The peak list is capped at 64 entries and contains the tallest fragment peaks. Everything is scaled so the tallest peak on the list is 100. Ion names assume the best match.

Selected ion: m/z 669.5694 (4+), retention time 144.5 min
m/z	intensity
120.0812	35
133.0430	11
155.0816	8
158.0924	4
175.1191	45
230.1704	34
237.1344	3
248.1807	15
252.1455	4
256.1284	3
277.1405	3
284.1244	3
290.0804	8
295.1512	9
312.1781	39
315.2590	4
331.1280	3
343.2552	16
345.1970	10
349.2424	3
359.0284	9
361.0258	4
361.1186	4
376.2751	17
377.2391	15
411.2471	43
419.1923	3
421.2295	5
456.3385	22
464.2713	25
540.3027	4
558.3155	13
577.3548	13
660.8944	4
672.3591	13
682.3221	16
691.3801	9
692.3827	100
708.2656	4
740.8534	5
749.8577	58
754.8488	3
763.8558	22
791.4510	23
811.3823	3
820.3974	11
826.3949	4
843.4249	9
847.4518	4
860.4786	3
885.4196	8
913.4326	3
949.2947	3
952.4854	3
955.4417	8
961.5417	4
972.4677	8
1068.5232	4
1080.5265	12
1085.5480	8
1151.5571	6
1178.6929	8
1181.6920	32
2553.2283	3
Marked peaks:
imm(F): 120.0812
imm(C(cam)): 133.0430
y1-NH3: 158.0924
y1: 175.1191
tag ion: 230.1704
internal VH: 237.1344
internal C[+57.0215]E: 290.0804
y2-NH3: 295.1512
y2: 312.1781
a1: 349.2424
internal C[+57.0215]EA: 361.1186
b1: 377.2391
y3: 411.2471
b2: 464.2713
y4-H2O: 540.3027
y4: 558.3155
b3: 577.3548
y5: 672.3591
b4: 692.3827
b5: 791.4510
y7-NH3: 826.3949
y7: 843.4249
y8-NH3: 955.4417
y8: 972.4677
y9-NH3: 1068.5232
b7: 1080.5265
y9: 1085.5480
b8: 1151.5571
Likeliest peptide: [+229.1629]-FSLDVC[+57.0215]EAM[+15.9949]EYLEGNNFVHR
Match probability: 99%
Mass error: +4.7 ppm
Backbone bonds with an ion: 15 of 19
Protein: Tyrosine-protein kinase CSK (CSK, P41240)
Residues: 294-313
Species: Homo sapiens
Stretches of unproven order: C6-E7, M9-Y11, G14-N15

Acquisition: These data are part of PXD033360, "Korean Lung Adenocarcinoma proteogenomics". This sample is of Homo sapiens origin. Recorded for this sample: material: lung tissue; clinical group: never-smoker lung adenocarcinoma without EGFR or ALK alteration; extract: tryptic peptides, high-pH reversed-phase fraction, global proteome; fraction: 12. The protease used was trypsin. The peptide ions were fragmented by HCD; the mass spectrometer was Q Exactive.